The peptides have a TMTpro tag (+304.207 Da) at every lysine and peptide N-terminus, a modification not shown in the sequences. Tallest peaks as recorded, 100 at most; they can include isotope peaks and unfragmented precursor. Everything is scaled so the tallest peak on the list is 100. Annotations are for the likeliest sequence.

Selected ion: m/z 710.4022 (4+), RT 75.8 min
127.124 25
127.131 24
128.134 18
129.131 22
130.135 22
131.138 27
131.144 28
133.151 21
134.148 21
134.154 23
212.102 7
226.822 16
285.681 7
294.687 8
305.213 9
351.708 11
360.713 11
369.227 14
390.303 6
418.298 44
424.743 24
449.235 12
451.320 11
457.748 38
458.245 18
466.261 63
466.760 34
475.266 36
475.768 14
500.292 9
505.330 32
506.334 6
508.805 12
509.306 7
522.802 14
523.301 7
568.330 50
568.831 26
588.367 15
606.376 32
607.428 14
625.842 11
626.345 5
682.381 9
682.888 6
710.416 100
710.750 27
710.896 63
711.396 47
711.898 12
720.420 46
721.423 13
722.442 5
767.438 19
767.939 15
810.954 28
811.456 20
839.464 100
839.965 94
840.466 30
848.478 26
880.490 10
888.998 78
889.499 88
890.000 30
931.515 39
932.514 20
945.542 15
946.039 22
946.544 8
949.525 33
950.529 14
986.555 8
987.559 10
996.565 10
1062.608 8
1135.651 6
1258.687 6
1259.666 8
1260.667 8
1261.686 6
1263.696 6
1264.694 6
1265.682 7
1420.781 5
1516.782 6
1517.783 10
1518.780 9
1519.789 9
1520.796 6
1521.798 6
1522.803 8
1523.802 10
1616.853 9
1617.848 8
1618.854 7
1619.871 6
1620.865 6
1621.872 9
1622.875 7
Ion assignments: 451.320 [y1 +K], 722.442 [y3 +DR], 1135.651 [y6 +YHL], 568.330 [y6 2+], 625.842 [y7 2+ +D], 682.381 [y8 2+ +L], 1420.781 [y9 +G], 767.438 [y10 2+ +L], 810.954 [y11 2+ +S], 839.464 [y12 2+ +G], 888.998 [y13 2+ +V], 945.542 [y14 2+ +I], 418.298 [b1 +I], 505.330 [b2 +S], 606.376 [b3 +T], 720.420 [b4 +N], 848.478 [b5 +Q], 949.525 [b6 +T], 1062.608 [b7 +I], 880.490 [y13-NH3 2+], 987.559 [y15-NH3 2+], 588.367 [b3-H2O], 931.515 [b6-H2O], 390.303 [a1], 305.213 [cleaved tag], 127.124 [reporter], 127.131 [reporter], 128.134 [reporter], 129.131 [reporter], 130.135 [reporter], 131.138 [reporter], 131.144 [reporter], 133.151 [reporter], 134.148 [reporter], 134.154 [reporter], 506.334 [b2 iso1], 568.831 [y6 2+ iso1], 626.345 [y7 2+ iso1], 682.888 [y8 2+ iso1], 721.423 [b4 iso1], 767.939 [y10 2+ iso1], 811.456 [y11 2+ iso1], 839.965 [y12 2+ iso1], 840.466 [y12 2+ iso2], 889.499 [y13 2+ iso1], 890.000 [y13 2+ iso2], 932.514 [b6-H2O iso1], 946.039 [y14 2+ iso1], 946.544 [y14 2+ iso2], 950.529 [b6 iso1]
ID: ISTNQTIVGSLGLDYHLDRK, very high, 99%
Modifications: only the fixed ones | Calculated mass: 2837.5896 Da | Precursor mass error: -3.5 ppm | Explained intensity: 61% | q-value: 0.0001 | Source protein: Uncharacterized protein (Bd2533, Q6MK77) | Organism: Bdellovibrio bacteriovorus | Measured neutral mass: 2837.580 Da

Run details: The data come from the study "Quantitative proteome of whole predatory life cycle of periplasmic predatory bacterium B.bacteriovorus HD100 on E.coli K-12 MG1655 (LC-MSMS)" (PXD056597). Taxon: Bdellovibrio bacteriovorus HD100. Sample details: strain: HD100 and K-12 MG1655; material: cell pellet; genotype: wild type; medium: Ca/HEPES buffer. Proteins were subjected to digestion with trypsin. Analysis was carried out on Orbitrap Fusion Lumos.